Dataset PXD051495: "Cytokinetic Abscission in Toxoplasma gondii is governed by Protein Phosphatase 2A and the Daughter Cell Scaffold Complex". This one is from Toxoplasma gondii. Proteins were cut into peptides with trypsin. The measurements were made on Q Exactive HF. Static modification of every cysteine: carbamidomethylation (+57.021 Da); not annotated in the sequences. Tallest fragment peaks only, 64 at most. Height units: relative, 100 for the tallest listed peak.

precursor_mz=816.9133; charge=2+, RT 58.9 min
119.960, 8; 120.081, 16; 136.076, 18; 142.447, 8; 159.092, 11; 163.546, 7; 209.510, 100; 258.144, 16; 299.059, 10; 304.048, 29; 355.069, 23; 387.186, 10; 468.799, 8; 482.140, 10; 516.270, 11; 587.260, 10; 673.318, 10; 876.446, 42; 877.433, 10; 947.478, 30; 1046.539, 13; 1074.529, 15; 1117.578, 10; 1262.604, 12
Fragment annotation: 876.446 (y_8), 947.478 (y_9), 1046.539 (y_10), 1117.578 (y_11), 387.186 (b_4), 587.260 (b_6), 258.144 (a_3), 673.318 (internal PLFEGE), 120.081 (immonium F)
First choice: VADTEAVAPLFEGEGK
Conf.: fairly confident, 90%
Cleavages seen: 5 of 15
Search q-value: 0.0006
Organism: Toxoplasma gondii
Measured neutral mass: 1631.812 Da